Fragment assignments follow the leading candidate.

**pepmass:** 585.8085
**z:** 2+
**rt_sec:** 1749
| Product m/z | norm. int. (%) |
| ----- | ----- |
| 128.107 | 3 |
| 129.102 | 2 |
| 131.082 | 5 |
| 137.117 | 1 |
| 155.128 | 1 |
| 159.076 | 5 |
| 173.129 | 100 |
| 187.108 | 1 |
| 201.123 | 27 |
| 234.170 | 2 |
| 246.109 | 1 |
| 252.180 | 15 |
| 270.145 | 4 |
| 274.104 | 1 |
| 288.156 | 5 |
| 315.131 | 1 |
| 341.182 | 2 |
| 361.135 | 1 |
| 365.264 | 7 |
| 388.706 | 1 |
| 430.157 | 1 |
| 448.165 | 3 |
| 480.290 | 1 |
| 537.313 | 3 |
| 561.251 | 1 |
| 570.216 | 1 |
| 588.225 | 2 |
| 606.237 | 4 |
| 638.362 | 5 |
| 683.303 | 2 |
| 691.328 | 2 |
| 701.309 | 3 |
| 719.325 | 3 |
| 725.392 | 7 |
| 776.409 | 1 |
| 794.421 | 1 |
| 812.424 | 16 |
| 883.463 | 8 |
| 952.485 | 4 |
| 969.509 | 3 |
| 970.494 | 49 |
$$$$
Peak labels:
* 155.128 = y1
* 252.180 = y2
* 365.264 = y3
* 480.290 = y4
* 537.313 = y5
* 638.362 = y6
* 725.392 = y7
* 812.424 = y8
* 883.463 = y9
* 970.494 = y10
* 201.123 = b2
* 288.156 = b3
* 691.328 = b8
* 137.117 = y1-H2O
* 234.170 = y2-H2O
* 794.421 = y8-H2O
* 952.485 = y10-H2O
* 270.145 = b3-H2O
* 341.182 = b4-H2O
* 173.129 = a2
* 131.082 = int(SA-CO)
* 159.076 = int(SA)
* 187.108 = int(VS)
* 246.109 = int(SAS)
* 274.104 = int(TGD)
* 361.135 = int(STGD)
Top hit: TVSASSTGDLPK[+8.0142]
Confidence: 0.99
Mods: a heavy SILAC label on K12; Molecular formula: C42[13C]6H83N11[15N]2O20; Explained intensity: 89%; Backbone bonds with an ion: 10 of 11; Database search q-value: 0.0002; Protein's organism: Homo sapiens

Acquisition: The origin of the sample is Homo sapiens. Recorded for this sample: strain: HAP1; material: cells; dose: 5 µM; time: 4 hours; extract: diGly (ubiquitin remnant) peptide enrichment. Digestion: trypsin. Data were collected with HCD fragmentation on Q Exactive Plus.